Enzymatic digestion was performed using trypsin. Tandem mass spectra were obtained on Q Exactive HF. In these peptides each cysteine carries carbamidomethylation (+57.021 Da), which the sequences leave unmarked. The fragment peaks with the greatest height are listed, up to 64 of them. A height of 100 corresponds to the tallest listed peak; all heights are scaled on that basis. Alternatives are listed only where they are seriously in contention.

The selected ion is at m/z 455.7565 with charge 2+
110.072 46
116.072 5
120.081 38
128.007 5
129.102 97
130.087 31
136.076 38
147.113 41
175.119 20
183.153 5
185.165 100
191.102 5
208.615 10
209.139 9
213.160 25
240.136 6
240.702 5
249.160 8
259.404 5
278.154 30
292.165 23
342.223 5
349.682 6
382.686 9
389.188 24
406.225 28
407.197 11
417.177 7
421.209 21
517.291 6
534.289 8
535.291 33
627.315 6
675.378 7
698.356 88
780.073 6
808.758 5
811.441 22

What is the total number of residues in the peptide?
A total of 7 residues.

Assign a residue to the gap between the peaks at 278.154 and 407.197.
The spacing of 129.043 matches glutamate (E), whose residue mass is 129.043.

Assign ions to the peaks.
y1 +K 147.113, y2 +M 278.154, y3 +E 407.197, y4 +K 535.291, y5 +Y 698.356, y5(2+) 349.682, y6 +L 811.441, y6(2+) 406.225, b2 +VL 213.160, y1-H2O 129.102, y1-NH3 130.087, y3-H2O 389.188, a2 185.165, internal YK 292.165, internal YKE 421.209, imm Y 136.076

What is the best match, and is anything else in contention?
* VLYKEMK	99%

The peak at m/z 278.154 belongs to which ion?
The m/z 278.154 peak is y2, meaning the last 2 residues (MK), charge 1+.

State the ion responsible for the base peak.
At m/z 185.165 the ion is a2, which denotes the first 2 residues (VL), charge 1+, minus CO.